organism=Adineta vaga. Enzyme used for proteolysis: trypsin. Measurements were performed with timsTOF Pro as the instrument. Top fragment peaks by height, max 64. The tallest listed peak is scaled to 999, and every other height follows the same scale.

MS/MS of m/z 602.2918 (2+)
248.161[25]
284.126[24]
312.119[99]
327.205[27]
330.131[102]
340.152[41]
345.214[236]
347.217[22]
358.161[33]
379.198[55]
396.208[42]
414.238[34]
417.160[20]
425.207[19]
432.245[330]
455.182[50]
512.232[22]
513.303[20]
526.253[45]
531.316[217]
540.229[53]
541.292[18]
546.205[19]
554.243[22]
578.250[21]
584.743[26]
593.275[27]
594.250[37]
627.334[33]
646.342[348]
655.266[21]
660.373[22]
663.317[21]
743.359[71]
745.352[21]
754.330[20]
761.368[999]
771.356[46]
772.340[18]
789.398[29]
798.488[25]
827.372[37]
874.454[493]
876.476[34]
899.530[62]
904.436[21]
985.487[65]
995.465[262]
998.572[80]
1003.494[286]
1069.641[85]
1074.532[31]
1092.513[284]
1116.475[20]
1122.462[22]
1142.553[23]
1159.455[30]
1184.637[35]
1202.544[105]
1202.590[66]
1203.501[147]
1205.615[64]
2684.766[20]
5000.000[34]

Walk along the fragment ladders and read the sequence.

The precursor at m/z 602.2918 with charge 2+ has a neutral mass of 1202.569 Da.

Stepping through the y ions from the C-terminus, beginning from water plus a proton (19.018):
y2 248.161: +229.143 = maybe K + T; order not shown
y3 345.214: +97.053 = P
y4 432.245: +87.031 = S
y5 531.316: +99.071 = V
y6 646.342: +115.026 = D
y7 761.368: +115.026 = D
y8 874.454: +113.086 = L/I
y9 1003.494: +129.040 = E
y10 1074.532: +71.038 = A
Subtract the last y ion from the whole peptide (MH+): 129.04 = E

Take a proton (1.007) as the start and read the b series from the N-terminus:
b 330.131: +329.124 = a stretch that the mass alone does not identify
b 772.340: +442.209 = a stretch that the mass alone does not identify

Putting the steps together: EAELDDVSP[229.143 Da]. This is not a full sequence. Each L may be isoleucine.

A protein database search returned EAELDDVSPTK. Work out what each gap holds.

229.143 = TK (calculated 229.143)
Calculated mass 1202.567 Da; observed 1202.569 Da.

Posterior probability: 0.99
Peak annotations:
761.368  y7
874.454  y8
646.342  y6
432.245  y4
1003.494  y9
345.214  y3
531.316  y5
330.131  b3
312.119  b3-H2O
743.359  y7-H2O
985.487  y9-H2O
540.229  b5-H2O
340.152  internal-ELD-H2O
414.238  y4-H2O
358.161  internal-ELD
1074.532  y10
327.205  y3-H2O
248.161  y2
513.303  y5-H2O
754.330  b7-H2O
417.160  internal-DDVS
425.207  b4-H2O
772.340  b7